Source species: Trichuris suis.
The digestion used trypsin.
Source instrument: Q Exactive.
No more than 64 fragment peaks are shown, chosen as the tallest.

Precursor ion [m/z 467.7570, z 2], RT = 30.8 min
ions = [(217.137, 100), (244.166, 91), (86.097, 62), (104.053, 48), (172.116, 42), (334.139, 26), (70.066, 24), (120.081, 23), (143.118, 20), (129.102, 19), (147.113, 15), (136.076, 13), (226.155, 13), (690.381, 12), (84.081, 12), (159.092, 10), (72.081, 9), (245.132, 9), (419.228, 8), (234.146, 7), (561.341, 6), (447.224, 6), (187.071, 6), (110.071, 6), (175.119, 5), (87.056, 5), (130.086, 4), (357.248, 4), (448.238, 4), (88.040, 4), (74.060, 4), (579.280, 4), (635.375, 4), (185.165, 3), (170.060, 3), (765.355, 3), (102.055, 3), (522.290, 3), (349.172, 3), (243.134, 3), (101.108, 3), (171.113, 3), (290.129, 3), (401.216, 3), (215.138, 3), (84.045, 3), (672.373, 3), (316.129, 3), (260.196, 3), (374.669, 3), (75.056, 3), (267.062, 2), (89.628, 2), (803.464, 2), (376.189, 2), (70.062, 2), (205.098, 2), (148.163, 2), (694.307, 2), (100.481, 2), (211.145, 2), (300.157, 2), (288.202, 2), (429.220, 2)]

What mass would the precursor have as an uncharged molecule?
It is 933.499 Da, since (m/z − 1.00728) × 2 gives that value.

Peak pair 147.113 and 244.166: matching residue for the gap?
The match is proline (P): gap 97.053, residue mass 97.053.

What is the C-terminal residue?
K, lysine.

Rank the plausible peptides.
{"MIEGFIPK": 0.99}

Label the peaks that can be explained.
70.07 -> immonium P, 84.05 -> immonium E-H2O, 84.08 -> immonium K-NH3, 86.10 -> immonium L/I, 101.11 -> immonium K, 102.06 -> immonium E, 104.05 -> immonium M, 120.08 -> immonium F, 129.10 -> y1-H2O, 130.09 -> y1-NH3, 147.11 -> y1, 187.07 -> EG internal, 205.10 -> GF internal, 211.15 -> IP internal, 215.14 -> IE-CO internal, 217.14 -> a2, 226.16 -> y2-H2O, 243.13 -> IE internal, 244.17 -> y2, 245.13 -> b2, 300.16 -> IEG internal, 316.13 -> EGF-H2O internal, 334.14 -> EGF internal, 357.25 -> y3, 447.22 -> IEGF internal, 561.34 -> y5, 672.37 -> y6-H2O, 690.38 -> y6, 803.46 -> y7
Further peaks fit a co-eluting peptide: GIWMVDSK, charge 2, m/z 468.24; its peaks: 171.11 -> b2, 234.15 -> y2, 349.17 -> y3, 448.24 -> y4, 579.28 -> y5, 765.36 -> y6